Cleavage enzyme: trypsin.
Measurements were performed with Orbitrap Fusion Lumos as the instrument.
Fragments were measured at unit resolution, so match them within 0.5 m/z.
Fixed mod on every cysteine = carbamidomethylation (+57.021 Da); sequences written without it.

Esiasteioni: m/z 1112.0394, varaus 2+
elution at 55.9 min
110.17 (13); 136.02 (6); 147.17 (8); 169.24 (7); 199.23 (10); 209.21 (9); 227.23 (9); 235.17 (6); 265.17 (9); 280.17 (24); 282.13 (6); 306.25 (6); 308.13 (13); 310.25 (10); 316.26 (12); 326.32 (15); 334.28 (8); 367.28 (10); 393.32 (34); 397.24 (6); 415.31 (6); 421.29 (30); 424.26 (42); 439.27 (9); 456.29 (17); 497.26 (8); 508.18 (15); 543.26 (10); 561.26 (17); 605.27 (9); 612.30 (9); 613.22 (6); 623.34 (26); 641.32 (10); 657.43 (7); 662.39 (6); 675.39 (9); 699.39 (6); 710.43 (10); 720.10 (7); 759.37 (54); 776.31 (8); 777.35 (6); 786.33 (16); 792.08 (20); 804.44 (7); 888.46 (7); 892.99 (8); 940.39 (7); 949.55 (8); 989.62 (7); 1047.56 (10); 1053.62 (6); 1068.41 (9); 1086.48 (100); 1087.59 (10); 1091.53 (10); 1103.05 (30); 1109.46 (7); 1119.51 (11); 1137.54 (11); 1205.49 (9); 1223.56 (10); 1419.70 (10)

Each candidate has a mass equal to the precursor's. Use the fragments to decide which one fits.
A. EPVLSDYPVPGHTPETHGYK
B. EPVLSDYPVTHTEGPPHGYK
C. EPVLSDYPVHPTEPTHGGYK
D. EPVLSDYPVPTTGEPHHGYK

(C)

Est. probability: 99%
Fragment assignments: 1086.48 y10; 759.37 y7; 424.26 y4; 421.29 b4-H2O; 1103.05 parent-H2O^2; 623.34 b6-H2O; 792.08 y14^2; 561.26 y5; 786.33 b7-H2O; 508.18 b5-H2O; 326.32 b3; 308.13 b3-H2O; 110.17 imm(H); 1119.51 b10-H2O; 1137.54 b10; 310.25 y2; 367.28 y3; 1047.56 y19^2; 710.43 y13^2; 1223.56 y11; 1087.59 y10 isotope; 199.23 a2; 641.32 b6; 1419.70 y13; 543.26 y5-H2O; 612.30 y11^2; 1205.49 y11-H2O; 1068.41 y10-H2O; 209.21 b2-H2O; 439.27 b4; 227.23 b2; 949.55 y17^2; 147.17 y1; 776.31 a7; 892.99 y16^2; 888.46 y8; 804.44 b7; 940.39 y17-H2O^2; 989.62 y9; 1109.46 a10; 662.39 y6; 136.02 imm(Y)